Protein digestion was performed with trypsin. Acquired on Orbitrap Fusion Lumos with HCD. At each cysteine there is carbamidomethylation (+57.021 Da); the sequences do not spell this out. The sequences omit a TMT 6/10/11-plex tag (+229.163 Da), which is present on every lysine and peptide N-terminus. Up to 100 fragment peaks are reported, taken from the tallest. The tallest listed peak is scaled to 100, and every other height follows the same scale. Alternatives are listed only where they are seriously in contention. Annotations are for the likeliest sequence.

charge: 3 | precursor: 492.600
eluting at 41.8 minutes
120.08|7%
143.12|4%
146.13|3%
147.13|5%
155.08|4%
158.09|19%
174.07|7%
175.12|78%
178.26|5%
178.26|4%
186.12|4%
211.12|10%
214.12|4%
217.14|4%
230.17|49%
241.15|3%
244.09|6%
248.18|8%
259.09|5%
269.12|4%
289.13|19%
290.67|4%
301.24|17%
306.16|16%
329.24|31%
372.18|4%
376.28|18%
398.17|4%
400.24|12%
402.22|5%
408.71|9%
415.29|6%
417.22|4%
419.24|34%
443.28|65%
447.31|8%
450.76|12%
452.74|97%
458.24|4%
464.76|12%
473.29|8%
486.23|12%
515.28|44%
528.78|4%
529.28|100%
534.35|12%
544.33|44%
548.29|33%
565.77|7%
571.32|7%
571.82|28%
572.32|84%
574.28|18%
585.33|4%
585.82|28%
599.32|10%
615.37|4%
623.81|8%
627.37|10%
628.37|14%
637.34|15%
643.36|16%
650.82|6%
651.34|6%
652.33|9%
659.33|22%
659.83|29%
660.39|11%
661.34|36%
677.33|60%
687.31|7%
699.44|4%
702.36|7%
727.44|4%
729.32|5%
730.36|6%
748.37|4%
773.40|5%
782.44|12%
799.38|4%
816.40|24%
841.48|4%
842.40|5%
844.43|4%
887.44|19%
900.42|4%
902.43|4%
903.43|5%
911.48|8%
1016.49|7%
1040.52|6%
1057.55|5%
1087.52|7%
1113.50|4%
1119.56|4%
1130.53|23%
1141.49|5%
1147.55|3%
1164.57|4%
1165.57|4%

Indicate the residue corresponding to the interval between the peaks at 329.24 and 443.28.
Here the gap is 114.04, a match for asparagine (N) with its residue mass of 114.04.

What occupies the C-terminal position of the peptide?
R = arginine.

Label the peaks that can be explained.
- 529.28: b7++
- 452.74: y7++
- 572.32: b3
- 175.12: y1
- 443.28: b2
- 677.33: y5
- 230.17: whole tag
- 544.33: a3
- 419.24: y3
- 548.29: y4
- 329.24: b1
- 585.82: b8++
- 816.40: y6-NH3
- 1130.53: y9-NH3
- 158.09: y1-NH3
- 887.44: y7-NH3
- 289.13: y2-NH3
- 574.28: y9++
- 301.24: a1
- 643.36: b4
- 306.16: y2
- 464.76: b6++
- 486.23: EARE internal
- 782.44: b5-NH3
- 400.24: b5++
- 408.71: y6-NH3++
- 911.48: b6-NH3
- 565.77: y9-NH3++
- 1016.49: y8-NH3
- 1040.52: b7-NH3
- 415.29: a2
- 651.34: b9++
- 244.09: NE internal
- 259.09: EE internal
- 402.22: y3-NH3
- 1057.55: b7
- 417.22: y6++
- 615.37: a4
- 372.18: EEL internal
- 1147.55: y9

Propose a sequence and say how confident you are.
  VNEAREELMR - 0.99